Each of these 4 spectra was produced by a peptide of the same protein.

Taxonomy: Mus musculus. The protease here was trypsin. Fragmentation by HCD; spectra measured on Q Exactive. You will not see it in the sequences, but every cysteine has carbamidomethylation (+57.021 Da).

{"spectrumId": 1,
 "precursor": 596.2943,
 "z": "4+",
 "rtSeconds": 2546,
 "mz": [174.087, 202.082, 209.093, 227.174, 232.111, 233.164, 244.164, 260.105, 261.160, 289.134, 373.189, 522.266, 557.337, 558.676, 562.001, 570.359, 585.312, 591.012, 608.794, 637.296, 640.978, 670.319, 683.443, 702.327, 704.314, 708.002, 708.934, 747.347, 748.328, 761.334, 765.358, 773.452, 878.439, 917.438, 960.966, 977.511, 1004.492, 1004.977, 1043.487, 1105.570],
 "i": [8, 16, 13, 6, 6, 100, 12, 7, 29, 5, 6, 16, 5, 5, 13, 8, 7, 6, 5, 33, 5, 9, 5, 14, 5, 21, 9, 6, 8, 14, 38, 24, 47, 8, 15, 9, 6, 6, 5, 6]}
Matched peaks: 522.266: y4, 637.296: y5 +D, 765.358: y6 +Q, 878.439: y7 +L, 977.511: y8 +V, 1105.570: y9 +Q, 917.438: y14++, 960.966: y15++ +S, 640.978: y15+++, 1004.492: y16++ +S, 708.002: y17+++ +N, 261.160: b2 +FL, 747.347: y6-H2O, 748.328: y6-NH3, 233.164: a2, 174.087: int NS-CO, 202.082: int NS, 289.134: int CK
Putative IDs:
- FLNSSSDHK[GG]FQVLQDSCKK | firm, 99%

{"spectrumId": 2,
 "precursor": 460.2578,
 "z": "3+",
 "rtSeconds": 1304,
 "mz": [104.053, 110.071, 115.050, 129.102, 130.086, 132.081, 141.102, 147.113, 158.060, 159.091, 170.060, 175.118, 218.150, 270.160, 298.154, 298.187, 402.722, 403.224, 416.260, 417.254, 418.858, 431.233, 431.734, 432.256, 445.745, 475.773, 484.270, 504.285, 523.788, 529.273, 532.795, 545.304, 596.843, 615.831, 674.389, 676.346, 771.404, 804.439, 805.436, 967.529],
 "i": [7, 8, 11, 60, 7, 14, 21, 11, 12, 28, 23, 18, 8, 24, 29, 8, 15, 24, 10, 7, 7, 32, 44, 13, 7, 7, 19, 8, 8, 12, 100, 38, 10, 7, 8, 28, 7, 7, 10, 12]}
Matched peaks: 147.113: y1 +K, 218.150: y2 +A, 529.273: y5 +SSH, 771.404: y6 +K[GG], 967.529: y8 +PV, 484.270: y8++, 532.795: y9++ +P, 596.843: y10++ +K, 129.102: y1-H2O, 130.086: y1-NH3, 523.788: y9-H2O++, 298.154: b2-NH3, 110.071: Imm-H, 159.091: Imm-W
Putative IDs:
- WKPPVK[GG]SSHAK | firm, 99%

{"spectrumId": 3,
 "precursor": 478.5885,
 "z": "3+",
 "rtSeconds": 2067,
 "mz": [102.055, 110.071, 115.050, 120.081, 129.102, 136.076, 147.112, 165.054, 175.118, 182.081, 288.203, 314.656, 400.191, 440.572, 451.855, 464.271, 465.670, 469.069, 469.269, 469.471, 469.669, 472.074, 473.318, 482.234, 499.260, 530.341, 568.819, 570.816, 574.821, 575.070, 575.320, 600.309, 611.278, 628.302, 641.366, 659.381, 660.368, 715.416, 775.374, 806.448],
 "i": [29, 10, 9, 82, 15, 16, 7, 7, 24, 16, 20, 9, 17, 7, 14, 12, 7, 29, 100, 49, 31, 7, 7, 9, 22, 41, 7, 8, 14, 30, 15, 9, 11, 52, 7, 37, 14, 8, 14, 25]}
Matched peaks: 175.118: y1 +R, 288.203: y2 +I, 530.341: y3 +K[GG], 659.381: y4 +E, 806.448: y5 +F, 400.191: b3 +QRD, 499.260: b4 +V, 628.302: b5 +E, 314.656: b5++, 775.374: b6 +F, 641.366: y4-H2O, 482.234: b4-NH3, 611.278: b5-NH3, 600.309: a5, 102.055: Imm-E, 120.081: Imm-F
Putative IDs:
- QRDVEFEK[GG]IR | firm, 99%

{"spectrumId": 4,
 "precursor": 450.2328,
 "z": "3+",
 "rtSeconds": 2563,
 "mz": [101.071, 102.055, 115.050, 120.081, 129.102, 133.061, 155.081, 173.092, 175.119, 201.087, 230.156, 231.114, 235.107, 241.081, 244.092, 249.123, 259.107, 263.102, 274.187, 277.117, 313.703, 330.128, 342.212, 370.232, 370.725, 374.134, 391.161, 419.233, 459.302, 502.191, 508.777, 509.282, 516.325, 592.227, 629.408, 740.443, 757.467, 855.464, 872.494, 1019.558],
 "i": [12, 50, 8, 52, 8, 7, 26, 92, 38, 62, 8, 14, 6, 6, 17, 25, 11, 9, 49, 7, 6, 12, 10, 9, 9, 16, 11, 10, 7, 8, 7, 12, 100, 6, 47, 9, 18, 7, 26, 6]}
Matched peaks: 175.119: y1 +R, 274.187: y2 +V, 516.325: y3 +K[GG], 629.408: y4 +I, 757.467: y5 +Q, 872.494: y6 +D, 1019.558: y7 +F, 201.087: b2 +AE, 330.128: b3 +E, 592.227: b5 +FD, 740.443: y5-NH3, 370.725: y5-NH3++, 855.464: y6-NH3, 173.092: a2, 235.107: int FD-CO, 244.092: int DQ, 249.123: int EF-CO, 259.107: int EF-H2O, 263.102: int FD, 277.117: int EF, 342.212: int K[GG]V, 391.161: int FDQ, 101.071: Imm-Q, 102.055: Imm-E, 120.081: Imm-F
Putative IDs:
- AEEFDQIK[GG]VR | firm, 99%

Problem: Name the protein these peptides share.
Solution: Activating signal cointegrator 1 complex subunit 3 (Ascc3, E9PZJ8).